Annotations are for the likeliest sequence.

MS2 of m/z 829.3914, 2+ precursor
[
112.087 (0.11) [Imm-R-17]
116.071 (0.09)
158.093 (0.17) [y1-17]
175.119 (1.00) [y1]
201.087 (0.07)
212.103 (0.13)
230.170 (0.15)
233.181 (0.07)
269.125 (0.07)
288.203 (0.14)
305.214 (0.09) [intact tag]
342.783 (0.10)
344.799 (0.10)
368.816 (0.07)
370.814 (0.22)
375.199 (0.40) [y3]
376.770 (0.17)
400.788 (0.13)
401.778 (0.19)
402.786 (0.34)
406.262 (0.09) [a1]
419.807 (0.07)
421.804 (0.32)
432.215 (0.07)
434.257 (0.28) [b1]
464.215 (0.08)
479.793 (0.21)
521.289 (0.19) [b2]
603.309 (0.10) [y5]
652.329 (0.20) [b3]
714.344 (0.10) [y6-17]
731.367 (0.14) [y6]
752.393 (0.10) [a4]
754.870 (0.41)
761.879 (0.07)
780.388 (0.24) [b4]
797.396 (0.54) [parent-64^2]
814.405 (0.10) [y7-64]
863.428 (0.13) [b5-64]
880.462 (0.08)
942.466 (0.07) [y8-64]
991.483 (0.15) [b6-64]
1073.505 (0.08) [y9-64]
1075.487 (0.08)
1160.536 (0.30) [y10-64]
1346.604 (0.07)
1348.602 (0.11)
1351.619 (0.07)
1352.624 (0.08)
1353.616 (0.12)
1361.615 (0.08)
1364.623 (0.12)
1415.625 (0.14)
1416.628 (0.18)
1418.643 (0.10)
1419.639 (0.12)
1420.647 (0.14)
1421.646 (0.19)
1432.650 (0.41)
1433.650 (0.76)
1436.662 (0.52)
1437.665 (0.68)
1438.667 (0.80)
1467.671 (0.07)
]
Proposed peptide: [TMTpro]-ESMQM[Oxidation]QVEAER - very strong
Modifications: a TMTpro tag on the N-terminus and oxidation on M5; Formula: C60[13C]7H113N17[15N]2O25S2

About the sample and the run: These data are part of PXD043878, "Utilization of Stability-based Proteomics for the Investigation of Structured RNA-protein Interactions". The analysed material came from Homo sapiens. Recorded for this sample: strain: LNCaP; material: nuclear lysate. The sample was digested using trypsin. Note that the data were acquired on Orbitrap Exploris 480 with HCD fragmentation.